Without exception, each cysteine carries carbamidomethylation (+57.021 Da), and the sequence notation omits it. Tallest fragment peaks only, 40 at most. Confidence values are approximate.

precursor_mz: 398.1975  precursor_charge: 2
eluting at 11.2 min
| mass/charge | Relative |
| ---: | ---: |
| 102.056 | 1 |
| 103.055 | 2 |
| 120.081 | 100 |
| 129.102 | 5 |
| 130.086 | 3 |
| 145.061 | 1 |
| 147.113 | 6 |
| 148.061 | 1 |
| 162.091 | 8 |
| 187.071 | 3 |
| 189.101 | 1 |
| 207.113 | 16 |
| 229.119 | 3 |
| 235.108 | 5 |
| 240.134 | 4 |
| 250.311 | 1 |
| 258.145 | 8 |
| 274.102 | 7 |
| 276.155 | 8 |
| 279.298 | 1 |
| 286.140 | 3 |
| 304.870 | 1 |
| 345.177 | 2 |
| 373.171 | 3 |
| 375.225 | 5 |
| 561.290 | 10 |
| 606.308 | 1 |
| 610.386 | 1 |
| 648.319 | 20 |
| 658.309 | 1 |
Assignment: FSGEVEK (99%)
Chemical formula: C35H54N8O13; Explained intensity: 89%; Bonds covered: 5 of 6; Protein: EGF-like domain-containing protein (LOC106606371, A0A1S3S0Q1); Residues: 212-218; Observed mass: 794.380 Da
Matched peaks: 102.056 (immonium E), 120.081 (immonium F), 129.102 (y1-H2O), 130.086 (y1-NH3), 145.061 (int SG), 147.113 (y1), 187.071 (int GE), 207.113 (a2), 229.119 (int EV), 235.108 (b2), 258.145 (y2-H2O), 274.102 (int SGE), 276.155 (y2), 286.140 (int GEV), 373.171 (int SGEV), 375.225 (y3), 561.290 (y5), 648.319 (y6)

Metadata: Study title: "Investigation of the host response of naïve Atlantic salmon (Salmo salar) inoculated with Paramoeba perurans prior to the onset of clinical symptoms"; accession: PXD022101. Organism: Salmo salar. Naive Atlantic salmon were challenged with the amoeba Paramoeba perurans, the cause of amoebic gill disease, and gill and serum were sampled from unchallenged controls and at 2, 3, 4, 7, 9, 11 and 14 days post-inoculation (four fish per timepoint). Label-free proteomics compared each timepoint with naive controls to characterise the early host immune response. This deposit holds serum runs only. Sample details: material: blood serum. Proteolytic enzyme: trypsin. Peptides were fragmented with HCD and the spectra were recorded on Q Exactive.